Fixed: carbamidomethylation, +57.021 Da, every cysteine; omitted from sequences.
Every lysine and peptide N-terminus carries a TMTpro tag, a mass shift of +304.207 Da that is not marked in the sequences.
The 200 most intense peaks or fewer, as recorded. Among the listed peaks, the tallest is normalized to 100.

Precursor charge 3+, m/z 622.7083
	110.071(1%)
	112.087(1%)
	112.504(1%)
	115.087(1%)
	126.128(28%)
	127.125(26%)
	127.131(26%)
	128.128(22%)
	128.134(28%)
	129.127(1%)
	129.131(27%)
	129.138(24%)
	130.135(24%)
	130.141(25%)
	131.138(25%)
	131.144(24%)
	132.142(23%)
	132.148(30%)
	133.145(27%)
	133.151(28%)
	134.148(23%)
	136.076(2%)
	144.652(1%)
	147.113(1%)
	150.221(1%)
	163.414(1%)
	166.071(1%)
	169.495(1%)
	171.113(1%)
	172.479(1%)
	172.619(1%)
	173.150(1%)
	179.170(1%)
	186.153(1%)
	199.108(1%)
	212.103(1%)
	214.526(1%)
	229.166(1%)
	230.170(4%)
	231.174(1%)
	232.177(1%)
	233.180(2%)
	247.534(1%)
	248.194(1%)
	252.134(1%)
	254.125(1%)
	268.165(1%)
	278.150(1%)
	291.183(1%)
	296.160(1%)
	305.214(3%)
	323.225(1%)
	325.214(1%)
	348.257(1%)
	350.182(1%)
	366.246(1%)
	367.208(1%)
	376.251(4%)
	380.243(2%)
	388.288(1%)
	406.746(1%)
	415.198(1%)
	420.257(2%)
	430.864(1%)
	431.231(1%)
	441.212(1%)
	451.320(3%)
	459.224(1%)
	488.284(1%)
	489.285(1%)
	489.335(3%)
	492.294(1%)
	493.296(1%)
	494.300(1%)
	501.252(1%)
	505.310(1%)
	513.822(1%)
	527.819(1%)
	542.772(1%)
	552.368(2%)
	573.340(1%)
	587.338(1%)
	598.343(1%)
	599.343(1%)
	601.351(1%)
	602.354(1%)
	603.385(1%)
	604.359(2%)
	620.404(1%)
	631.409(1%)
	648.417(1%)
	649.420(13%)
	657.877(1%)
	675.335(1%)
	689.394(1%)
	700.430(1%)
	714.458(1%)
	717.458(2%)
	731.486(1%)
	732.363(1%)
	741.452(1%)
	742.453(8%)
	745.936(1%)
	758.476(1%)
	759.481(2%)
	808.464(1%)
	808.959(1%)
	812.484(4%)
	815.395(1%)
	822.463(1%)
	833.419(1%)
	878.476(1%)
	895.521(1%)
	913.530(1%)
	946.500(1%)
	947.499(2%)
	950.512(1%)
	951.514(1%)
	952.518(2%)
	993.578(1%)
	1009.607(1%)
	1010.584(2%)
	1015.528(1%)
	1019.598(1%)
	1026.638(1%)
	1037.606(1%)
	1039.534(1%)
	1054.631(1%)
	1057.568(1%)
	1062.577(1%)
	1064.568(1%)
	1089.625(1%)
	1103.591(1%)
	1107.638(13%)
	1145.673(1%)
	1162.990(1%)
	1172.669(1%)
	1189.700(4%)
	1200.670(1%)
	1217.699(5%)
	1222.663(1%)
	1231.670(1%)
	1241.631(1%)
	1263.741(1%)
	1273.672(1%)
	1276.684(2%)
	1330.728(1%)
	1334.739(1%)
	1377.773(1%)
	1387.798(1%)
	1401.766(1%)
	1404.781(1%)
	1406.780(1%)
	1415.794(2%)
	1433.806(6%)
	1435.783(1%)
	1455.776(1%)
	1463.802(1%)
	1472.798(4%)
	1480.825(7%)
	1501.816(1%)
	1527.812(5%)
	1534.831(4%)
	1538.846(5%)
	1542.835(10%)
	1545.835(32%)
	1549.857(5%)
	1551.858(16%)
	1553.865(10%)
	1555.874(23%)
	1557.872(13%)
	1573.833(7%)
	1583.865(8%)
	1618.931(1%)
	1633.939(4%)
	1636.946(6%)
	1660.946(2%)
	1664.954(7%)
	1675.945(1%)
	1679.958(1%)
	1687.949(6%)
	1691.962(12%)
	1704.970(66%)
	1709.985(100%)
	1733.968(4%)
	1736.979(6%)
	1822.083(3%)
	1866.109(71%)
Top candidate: ALNRPPTYPTK, 90%
Modifications: only the fixed ones | Molecular formula: C73[13C]14H142N18[15N]4O22 | Backbone bonds with an ion: 10 of 10 | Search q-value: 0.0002 | Species: Rattus norvegicus | Stretches of unproven order: none
Ion assignments:
ion	m/z
y(1)	451.320
y(2)	552.368
y(3)	649.420
y(3)++	325.214
y(4)	812.484
y(4)++	406.746
y(5)	913.530
y(6)	1010.584
y(7)	1107.638
y(8)	1263.741
y(9)	1377.773
y(9)++	689.394
y(10)++	745.936
b(1)	376.251
b(2)	489.335
b(3)	603.385
b(4)	759.481
b(4)++	380.243
b(7)	1054.631
b(7)++	527.819
b(8)	1217.699
b(9)++	657.877
b(10)	1415.794
y(3)-H2O	631.409
y(5)-H2O	895.521
y(7)-H2O	1089.625
b(4)-NH3	742.453
b(5)-NH3++	420.257
b(7)-NH3	1037.606
b(8)-NH3	1200.670
a(1)	348.257
a(4)	731.486
a(7)	1026.638
a(8)	1189.700
a(10)	1387.798
precursor	1866.109
immonium R-NH3	112.087
immonium Y	136.076
tag ion	305.214
reporter ion	126.128
reporter ion	127.125
reporter ion	127.131
reporter ion	128.128
reporter ion	128.134
reporter ion	129.127
reporter ion	129.131
reporter ion	129.138
reporter ion	130.135
reporter ion	130.141
reporter ion	131.138
reporter ion	131.144
reporter ion	132.142
reporter ion	132.148
reporter ion	133.145
reporter ion	133.151
reporter ion	134.148

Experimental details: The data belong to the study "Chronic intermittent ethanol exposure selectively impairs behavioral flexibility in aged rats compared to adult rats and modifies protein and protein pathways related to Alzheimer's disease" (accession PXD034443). Sample organism: Rattus norvegicus. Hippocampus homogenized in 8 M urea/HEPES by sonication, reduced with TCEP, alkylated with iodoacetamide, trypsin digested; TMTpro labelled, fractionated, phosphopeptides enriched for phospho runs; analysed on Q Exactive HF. Sample details: material: hippocampus; time: young adult (8 weeks old at start); tmt mix: ethanol gavage and water gavage rats; fraction: 14. Proteolysis: trypsin. Instrument: Q Exactive HF.